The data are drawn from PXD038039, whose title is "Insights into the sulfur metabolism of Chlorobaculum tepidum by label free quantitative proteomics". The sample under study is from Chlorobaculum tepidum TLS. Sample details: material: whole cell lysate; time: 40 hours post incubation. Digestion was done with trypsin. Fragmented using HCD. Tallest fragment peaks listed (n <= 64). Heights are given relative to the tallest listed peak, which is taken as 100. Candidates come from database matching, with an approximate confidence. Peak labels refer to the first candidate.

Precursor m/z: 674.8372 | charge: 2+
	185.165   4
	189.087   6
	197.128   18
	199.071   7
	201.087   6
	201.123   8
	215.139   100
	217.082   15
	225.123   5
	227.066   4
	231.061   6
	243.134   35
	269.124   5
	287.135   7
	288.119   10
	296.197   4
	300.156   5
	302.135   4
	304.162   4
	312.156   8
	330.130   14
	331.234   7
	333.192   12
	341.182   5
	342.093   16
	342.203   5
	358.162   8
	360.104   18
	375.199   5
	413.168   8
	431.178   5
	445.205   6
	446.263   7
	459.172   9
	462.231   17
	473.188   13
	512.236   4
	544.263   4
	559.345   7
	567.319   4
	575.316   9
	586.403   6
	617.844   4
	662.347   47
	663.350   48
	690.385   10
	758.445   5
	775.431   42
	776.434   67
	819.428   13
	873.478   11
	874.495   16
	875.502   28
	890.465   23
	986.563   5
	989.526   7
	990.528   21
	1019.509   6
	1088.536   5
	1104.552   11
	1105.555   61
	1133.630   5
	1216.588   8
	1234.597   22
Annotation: 331.234: y3; 446.263: y4; 559.345: y5; 690.385: y6; 819.428: y7; 890.465: y8; 1019.509: y9; 243.134: b2; 1088.536: y10-H2O; 225.123: b2-H2O; 312.156: b3-H2O; 512.236: b5-H2O; 215.139: a2; 288.119: internal-SEA; 300.156: internal-LDA; 330.130: internal-EAE
Peptide: EISEAEMLDAIK
P(correct): 99%
Competing matches: -
Modifications: none
Intensity explained: 28%
Bond coverage: 8 of 11
Protein: Polyribonucleotide nucleotidyltransferase (pnp, Q8KBY3)
Position in protein: 195-206
Organism: Chlorobaculum tepidum
Order not shown by the fragments: E1-I2, A10-K12